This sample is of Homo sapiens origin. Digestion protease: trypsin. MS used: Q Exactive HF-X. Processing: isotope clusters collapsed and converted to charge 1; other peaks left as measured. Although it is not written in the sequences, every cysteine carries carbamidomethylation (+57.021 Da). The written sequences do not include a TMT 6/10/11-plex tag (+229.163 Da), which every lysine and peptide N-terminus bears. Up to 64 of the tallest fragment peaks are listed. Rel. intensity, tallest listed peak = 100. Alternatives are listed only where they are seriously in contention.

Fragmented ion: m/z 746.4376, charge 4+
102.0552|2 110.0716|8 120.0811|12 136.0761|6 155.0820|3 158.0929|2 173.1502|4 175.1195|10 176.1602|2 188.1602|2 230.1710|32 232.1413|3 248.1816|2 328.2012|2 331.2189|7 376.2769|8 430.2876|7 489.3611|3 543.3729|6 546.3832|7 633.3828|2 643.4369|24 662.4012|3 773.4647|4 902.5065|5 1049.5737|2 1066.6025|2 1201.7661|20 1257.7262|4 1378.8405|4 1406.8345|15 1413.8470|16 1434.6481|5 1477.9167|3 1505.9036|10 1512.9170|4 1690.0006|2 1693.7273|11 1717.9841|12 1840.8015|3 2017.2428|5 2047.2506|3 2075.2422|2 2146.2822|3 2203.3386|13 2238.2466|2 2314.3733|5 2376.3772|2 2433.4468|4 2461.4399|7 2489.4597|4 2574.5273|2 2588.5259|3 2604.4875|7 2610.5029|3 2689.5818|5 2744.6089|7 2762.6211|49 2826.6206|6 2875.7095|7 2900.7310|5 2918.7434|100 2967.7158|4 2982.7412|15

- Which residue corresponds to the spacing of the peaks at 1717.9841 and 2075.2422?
  The distance between the peaks is 357.2581, which fits the residue mass of lysine (K) with a TMT 6/10/11-plex tag, 357.2579.

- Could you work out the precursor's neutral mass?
  2981.721 Da. Working: subtract the proton mass 1.00728 from the m/z, then multiply by 4.

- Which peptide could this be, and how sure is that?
  TVITEEFKVPDKM[+15.9949]VGFIIGR (confident, 99%)

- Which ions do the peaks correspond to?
  102.0552 [E immonium], 120.0811 [F immonium], 158.0929 [y1-NH3], 175.1195 [y1], 230.1710 [tag ion], 232.1413 [y2], 328.2012 [y3-NH3], 331.2189 [b1], 430.2876 [b2], 543.3729 [b3], 633.3828 [y9 2+], 662.4012 [y6], 773.4647 [b5], 902.5065 [b6], 1049.5737 [b7], 1201.7661 [y9-CH4SO], 1378.8405 [a8], 1406.8345 [b8], 1413.8470 [y11-CH4SO], 1477.9167 [a9], 1505.9036 [b9], 1512.9170 [y12-CH4SO], 1717.9841 [b11], 2017.2428 [y14-CH4SO], 2047.2506 [a12], 2075.2422 [b12], 2146.2822 [y15-CH4SO], 2314.3733 [b15-CH4SO], 2376.3772 [y17-CH4SO], 2461.4399 [b16-CH4SO], 2489.4597 [y18-CH4SO], 2574.5273 [b17-CH4SO], 2588.5259 [y19-CH4SO], 2982.7412 [precursor]

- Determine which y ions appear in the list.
  y1, y2, y6 and y9.

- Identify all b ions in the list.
  b1, b2, b3, b5, b6, b7, b8, b9, b11 and b12.